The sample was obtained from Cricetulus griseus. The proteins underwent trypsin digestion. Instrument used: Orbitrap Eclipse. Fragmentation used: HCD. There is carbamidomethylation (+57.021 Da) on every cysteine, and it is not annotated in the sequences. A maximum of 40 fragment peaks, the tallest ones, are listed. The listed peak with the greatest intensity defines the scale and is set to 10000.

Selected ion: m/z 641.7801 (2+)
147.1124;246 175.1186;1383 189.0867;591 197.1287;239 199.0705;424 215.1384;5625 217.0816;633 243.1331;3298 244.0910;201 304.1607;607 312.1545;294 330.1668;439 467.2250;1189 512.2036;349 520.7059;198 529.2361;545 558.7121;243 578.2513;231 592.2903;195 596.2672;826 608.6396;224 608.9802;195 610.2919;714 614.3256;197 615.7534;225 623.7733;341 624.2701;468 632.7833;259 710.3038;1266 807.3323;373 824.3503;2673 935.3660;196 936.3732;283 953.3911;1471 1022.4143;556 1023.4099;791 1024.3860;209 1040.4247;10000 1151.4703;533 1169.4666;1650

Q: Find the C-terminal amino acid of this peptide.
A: Arginine (R)

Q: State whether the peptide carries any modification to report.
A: No, there is none to report.

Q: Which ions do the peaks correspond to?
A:
y_1 175.1186
y_2 304.1607
y_3 467.2250
y_4 596.2672
y_5 710.3038
y_6 824.3503
y_7 953.3911
y_8 1040.4247
y_9 1169.4666
b_2 243.1331
b_3 330.1668
y_4-H2O 578.2513
y_7-NH3 936.3732
y_8-H2O 1022.4143
y_8-NH3^2 512.2036
b_3-H2O 312.1545
a_2 215.1384
ES-CO internal 189.0867
ES-H2O internal 199.0705
ES internal 217.0816
EN internal 244.0910

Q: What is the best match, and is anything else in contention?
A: LESENNEYER (confident)

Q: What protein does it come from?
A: Pre-mRNA-processing factor 6 (LOC100767706, A0A8C2MW44), residues 651 to 660.

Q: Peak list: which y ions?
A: y1, y2, y3, y4, y5, y6, y7, y8 and y9.

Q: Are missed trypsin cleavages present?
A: Missed cleavages: none.